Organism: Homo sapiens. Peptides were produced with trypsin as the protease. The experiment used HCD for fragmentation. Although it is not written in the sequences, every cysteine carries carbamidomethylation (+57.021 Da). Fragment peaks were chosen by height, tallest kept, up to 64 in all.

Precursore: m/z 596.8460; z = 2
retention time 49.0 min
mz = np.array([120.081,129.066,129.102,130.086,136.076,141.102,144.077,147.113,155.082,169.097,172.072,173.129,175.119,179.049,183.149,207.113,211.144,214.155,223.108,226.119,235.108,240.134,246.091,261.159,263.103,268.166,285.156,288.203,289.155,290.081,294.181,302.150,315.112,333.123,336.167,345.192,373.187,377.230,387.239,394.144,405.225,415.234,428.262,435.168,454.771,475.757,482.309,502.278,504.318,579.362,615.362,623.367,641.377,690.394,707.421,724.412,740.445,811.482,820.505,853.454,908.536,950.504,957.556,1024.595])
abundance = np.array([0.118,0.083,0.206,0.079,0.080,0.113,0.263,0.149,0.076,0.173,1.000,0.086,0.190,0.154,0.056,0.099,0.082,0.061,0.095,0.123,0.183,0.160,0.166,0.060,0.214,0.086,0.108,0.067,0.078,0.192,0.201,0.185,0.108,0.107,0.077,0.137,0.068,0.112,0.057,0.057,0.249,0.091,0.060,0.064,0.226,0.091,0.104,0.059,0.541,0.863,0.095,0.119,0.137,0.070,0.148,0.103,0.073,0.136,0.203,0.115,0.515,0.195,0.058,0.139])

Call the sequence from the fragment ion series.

Neutral mass 1191.677 Da (precursor m/z 596.8460, 2+).

From the C-terminus, the y series, with water plus one proton (19.018) as its origin:
y1 147.113: +128.095 = K
y2 294.181: +147.068 = F
y4 504.318: +210.137 = a gap, perhaps L/I + P
y5 641.377: +137.059 = H
y6 740.445: +99.068 = V
y7 811.482: +71.037 = A
y8 908.536: +97.054 = P
From: last y ion; to: whole peptide (MH+); difference: 284.15 = a gap, perhaps Q + R

Reading the b ions from the N-terminus, with a proton (1.007) as the start:
b 172.072: +171.065 = a gap, perhaps G + N
b 285.156: +113.084 = L/I

Sequence with mass gaps: <171.065>LPAVH<210.137>FK. L is written for L/I.

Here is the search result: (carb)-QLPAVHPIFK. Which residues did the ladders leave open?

The gap of 171.065 is (carb)-Q, calculated 171.064.
The gap of 210.137 is PI, calculated 210.137.
Whole peptide: calculated 1191.676 Da, measured 1191.677.

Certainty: secure, 99%
Ions assigned: 120.081 (F immonium) | 129.102 (y1-H2O) | 130.086 (y1-NH3) | 144.077 (a1) | 147.113 (y1) | 172.072 (b1) | 268.166 (PAV internal) | 285.156 (b2) | 294.181 (y2) | 345.192 (b6++) | 405.225 (PAVH internal) | 454.771 (y8++) | 502.278 (PAVHP internal) | 504.318 (y4) | 615.362 (PAVHPI internal) | 641.377 (y5) | 740.445 (y6) | 811.482 (y7) | 908.536 (y8)